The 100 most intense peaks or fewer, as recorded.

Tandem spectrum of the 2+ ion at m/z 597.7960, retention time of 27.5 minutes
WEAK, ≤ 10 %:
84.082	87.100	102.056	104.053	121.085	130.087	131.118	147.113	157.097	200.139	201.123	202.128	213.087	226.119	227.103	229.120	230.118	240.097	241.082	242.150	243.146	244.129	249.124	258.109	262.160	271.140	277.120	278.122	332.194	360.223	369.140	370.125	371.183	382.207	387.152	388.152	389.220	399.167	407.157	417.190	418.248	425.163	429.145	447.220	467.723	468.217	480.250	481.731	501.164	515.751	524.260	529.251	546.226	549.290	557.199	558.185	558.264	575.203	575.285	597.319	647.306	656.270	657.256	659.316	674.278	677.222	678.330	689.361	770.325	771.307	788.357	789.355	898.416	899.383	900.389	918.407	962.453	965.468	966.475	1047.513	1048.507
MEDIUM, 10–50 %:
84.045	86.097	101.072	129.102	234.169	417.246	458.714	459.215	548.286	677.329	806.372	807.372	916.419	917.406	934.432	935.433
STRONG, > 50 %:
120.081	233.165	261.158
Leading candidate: FLQEEMGVNK
Reliability: 0.99
Modified residues: none
Chemical formula: C52H83N13O17S
Monoisotopic mass: 1193.5751 Da
Cleavages seen: 9 of 9
Source protein: Isocitrate dehydrogenase [NADP] (GPY51_01380, A0A6L9JME1)
Taxon: Photorhabdus laumondii
Annotation:
147.113: y1 +K
360.223: y3 +VN
417.246: y4 +G
548.286: y5 +M
677.329: y6 +E
806.372: y7 +E
467.723: y8²⁺ +Q
1047.513: y9 +L
524.260: y9²⁺
261.158: b2 +FL
389.220: b3 +Q
647.306: b5 +EE
934.432: b8 +MGV
129.102: y1-H2O
130.087: y1-NH3
244.129: y2-NH3
659.316: y6-H2O
788.357: y7-H2O
458.714: y8-H2O²⁺
515.751: y9-NH3²⁺
243.146: b2-H2O
916.419: b8-H2O
917.406: b8-NH3
233.165: a2
157.097: internal-GV
230.118: internal-QE-CO
240.097: internal-QE-H2O
242.150: internal-LQ
258.109: internal-QE
271.140: internal-GVN
369.140: internal-QEE-H2O
387.152: internal-QEE
84.045: immonium E-H2O
84.082: immonium K-NH3
86.097: immonium L/I
101.072: immonium Q
102.056: immonium E
104.053: immonium M
120.081: immonium F
87.100: immonium L/I isotope
121.085: immonium F isotope
234.169: a2 isotope
262.160: b2 isotope
388.152: internal-QEE isotope
418.248: y4 isotope
459.215: y8-H2O²⁺ isotope
468.217: y8²⁺ isotope
549.290: y5 isotope
678.330: y6 isotope
789.355: y7-H2O isotope
807.372: y7 isotope
918.407: b8-NH3 isotope
935.433: b8 isotope
1048.507: y9 isotope

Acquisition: In terms of species, the sample is from Photorhabdus laumondii. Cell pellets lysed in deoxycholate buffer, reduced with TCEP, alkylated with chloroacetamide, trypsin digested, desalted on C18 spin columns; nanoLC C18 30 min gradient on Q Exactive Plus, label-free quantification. The proteins were cleaved with trypsin.